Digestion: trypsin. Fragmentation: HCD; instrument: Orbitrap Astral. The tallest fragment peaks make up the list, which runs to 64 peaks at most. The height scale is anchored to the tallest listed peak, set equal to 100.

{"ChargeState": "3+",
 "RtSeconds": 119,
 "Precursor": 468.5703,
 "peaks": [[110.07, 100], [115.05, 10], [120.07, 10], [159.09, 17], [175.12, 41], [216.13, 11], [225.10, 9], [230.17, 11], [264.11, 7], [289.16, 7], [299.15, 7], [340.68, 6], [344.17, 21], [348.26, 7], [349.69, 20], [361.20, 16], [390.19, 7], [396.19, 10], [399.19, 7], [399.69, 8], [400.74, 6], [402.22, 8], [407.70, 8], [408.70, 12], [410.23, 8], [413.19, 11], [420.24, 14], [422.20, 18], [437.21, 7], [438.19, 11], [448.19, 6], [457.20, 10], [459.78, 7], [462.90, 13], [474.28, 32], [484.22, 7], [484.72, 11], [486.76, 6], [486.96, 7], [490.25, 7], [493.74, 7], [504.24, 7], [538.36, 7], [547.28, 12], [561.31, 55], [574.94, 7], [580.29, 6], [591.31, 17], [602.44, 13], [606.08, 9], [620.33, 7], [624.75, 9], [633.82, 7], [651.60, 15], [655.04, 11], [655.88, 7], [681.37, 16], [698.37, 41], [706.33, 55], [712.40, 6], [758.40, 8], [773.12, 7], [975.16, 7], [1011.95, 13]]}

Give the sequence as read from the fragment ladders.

Charge 3+ and m/z 468.5703 put the neutral mass of the precursor at 1402.689 Da.

The y-ion series, read from the C-terminus, with a start of 19.018 (water plus a proton):
y1 175.12: +156.10 = R
y2 361.20: +186.08 = W
y3 474.28: +113.08 = L/I
y4 561.31: +87.03 = S
y5 698.37: +137.06 = H
MH+ minus the last y ion: 705.33 = an unassigned stretch

In the b series, reading runs from the N-terminus and begins at a proton (1.007):
b1 420.24: +419.23 = D with the terminal +304.21
b3 591.31: +171.07 = a mass that would fit G + N
b4 706.33: +115.02 = D

The steps fix (tmtpro)-D[171.07 Da]DHSLWR, where a mass stands for residues that they leave open. L is written for L/I.

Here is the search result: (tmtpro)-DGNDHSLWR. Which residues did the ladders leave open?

The gap of 171.07 is GN, calculated 171.064.
Calculated mass 1402.691 Da; observed 1402.689 Da.

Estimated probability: 0.99
Explained peaks: immonium H (110.07), immonium W (159.09), y(1) (175.12), int(HS) (225.10), y(5)-18(2+) (340.68), y(2)-17 (344.17), y(5)(2+) (349.69), y(2) (361.20), b(5)-18(2+) (413.19), b(1) (420.24), b(5)(2+) (422.20), b(6)-17(2+) (457.20), parent-17(3+) (462.90), y(3) (474.28), y(8)-17(2+) (484.22), y(4) (561.31), b(3) (591.31), y(5) (698.37), b(4) (706.33)